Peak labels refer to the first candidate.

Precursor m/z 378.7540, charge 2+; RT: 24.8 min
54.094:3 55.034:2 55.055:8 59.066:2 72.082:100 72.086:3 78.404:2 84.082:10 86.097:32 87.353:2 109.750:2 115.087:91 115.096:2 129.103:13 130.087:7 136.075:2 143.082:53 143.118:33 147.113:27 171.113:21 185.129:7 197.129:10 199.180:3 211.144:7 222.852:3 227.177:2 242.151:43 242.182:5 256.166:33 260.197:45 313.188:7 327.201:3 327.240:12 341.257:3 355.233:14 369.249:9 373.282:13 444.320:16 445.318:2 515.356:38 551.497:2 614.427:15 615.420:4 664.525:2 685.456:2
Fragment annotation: 147.11 y1 +K, 260.20 y2 +L, 373.28 y3 +L, 444.32 y4 +A, 515.36 y5 +A, 614.43 y6 +V, 685.46 y7 +A, 143.08 b2 +AA, 242.15 b3 +V, 313.19 b4 +A, 129.10 y1-H2O, 130.09 y1-NH3, 115.09 a2, 143.12 int. AV-CO, 171.11 int. AV, 185.13 int. AL, 199.18 int. LL-CO, 227.18 int. LL, 256.17 int. AAL, 355.23 int. VAAL, 369.25 int. AALL, 72.08 immonium V, 84.08 immonium K-NH3, 86.10 immonium L/I
Top candidate: AAVAALLK
Certainty: firm, 99%
Molecular formula: C35H65N9O9
Monoisotopic mass: 755.4905 Da
Error: +3.9 ppm
Bonds covered: 7 of 7
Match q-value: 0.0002
Protein match: Aminotransferase class V domain-containing protein (SMACR_07302, A0A8S8ZNT8)
Protein positions: 86-93
Taxon: Sordaria macrospora
Observed mass: 755.493 Da
Order not fixed by the main ion series: none

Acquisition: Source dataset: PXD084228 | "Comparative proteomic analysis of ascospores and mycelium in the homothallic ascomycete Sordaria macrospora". The sample is from Sordaria macrospora. Proteolysis: trypsin. These are HCD spectra acquired on Q Exactive HF.